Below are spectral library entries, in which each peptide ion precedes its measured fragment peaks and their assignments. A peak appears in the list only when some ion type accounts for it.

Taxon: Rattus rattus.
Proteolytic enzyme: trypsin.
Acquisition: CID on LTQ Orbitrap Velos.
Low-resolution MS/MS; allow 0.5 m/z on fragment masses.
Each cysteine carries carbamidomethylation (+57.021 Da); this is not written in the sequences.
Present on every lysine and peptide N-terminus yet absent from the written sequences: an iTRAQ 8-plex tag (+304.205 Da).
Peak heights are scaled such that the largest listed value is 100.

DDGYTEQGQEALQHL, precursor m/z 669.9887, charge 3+
251.3 (15) (y2-H2O+)
269.4 (13) (y2+)
379.4 (32) (y3-H2O+)
397.2 (23) (y3+)
420.4 (34) (b1+)
510.3 (100) (y4+)
592.3 (15) (b3+)
710.5 (41) (y6+)
711.5 (16) (y6+ iso1)
755.4 (69) (b4+)
756.4 (13) (b4+ iso1)
838.6 (13) (y7+)
856.6 (15) (b5+)
895.7 (23) (y8+)
985.7 (26) (b6+)
1023.7 (13) (y9+)
Match confidence: firm